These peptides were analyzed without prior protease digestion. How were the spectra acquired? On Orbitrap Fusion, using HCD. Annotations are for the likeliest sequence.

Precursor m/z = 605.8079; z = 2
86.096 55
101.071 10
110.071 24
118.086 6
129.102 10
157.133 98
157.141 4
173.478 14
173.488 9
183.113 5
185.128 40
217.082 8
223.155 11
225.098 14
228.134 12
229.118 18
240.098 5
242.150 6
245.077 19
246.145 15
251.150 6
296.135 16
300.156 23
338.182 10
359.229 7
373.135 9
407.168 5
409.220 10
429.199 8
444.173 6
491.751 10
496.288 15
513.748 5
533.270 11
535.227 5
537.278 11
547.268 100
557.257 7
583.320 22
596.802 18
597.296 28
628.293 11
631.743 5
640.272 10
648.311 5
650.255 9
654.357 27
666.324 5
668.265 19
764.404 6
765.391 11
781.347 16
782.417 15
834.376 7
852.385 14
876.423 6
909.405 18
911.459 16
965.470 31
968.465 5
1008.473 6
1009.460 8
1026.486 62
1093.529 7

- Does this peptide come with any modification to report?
  No reportable modification.

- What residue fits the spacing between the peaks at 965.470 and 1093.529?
  Gap of 128.059 observed, consistent with residue mass 128.059 for glutamine (Q).

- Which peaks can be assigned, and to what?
  86.096	Imm-L/I
101.071	Imm-Q
110.071	Imm-H
118.086	y1
157.133	a2
185.128	b2
217.082	int DE-28
223.155	int HI-28
225.098	int SH
228.134	y2-18
229.118	y2-17
242.150	int IQ
245.077	int DE
246.145	y2
251.150	int HI
296.135	int ASH
300.156	b3
338.182	int SHI
359.229	y3
373.135	int DEQ
409.220	int ASHI
429.199	b4
444.173	int DEQA
496.288	y4
513.748	y9^2
547.268	b10^2
557.257	b5
583.320	y5
596.802	prec-18^2
597.296	prec-17^2
628.293	b6
654.357	y6
764.404	y7-18
765.391	y7-17
782.417	y7
834.376	b8-18
852.385	b8
911.459	y8
965.470	b9
1008.473	y9-18
1009.460	y9-17
1026.486	y9
1093.529	b10

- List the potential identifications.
  ALDEQASHIQV [99%]

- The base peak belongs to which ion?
  For m/z 547.268, the assignment is b10^2: the first 10 residues (ALDEQASHIQ), charge 2+.

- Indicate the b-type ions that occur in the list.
  b2, b3, b4, b5, b6, b8, b9 and b10.